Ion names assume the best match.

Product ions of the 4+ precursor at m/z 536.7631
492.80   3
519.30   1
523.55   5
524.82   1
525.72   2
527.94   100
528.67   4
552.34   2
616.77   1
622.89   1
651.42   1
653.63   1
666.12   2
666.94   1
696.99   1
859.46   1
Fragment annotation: 552.34 is y4
Leading candidate: LFVHHIEGAEN(+0.98)GSTVEFEK
Match confidence: low, 60%
Runners-up: none
Neutral mass: 2143.023 Da

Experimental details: Organism: Bacteroides thetaiotaomicron. Cells harvested in mid-exponential phase; soluble proteome by sonication, then SDS-PAGE with 10 gel slices and trypsin digestion; nano-UPLC C18 reversed-phase on LTQ-Orbitrap. Sample details: strain: 3731. The digest was prepared with trypsin. Spectra were recorded on LTQ Orbitrap Classic using CID fragmentation. The fragment scans are low resolution (about ±0.5 m/z).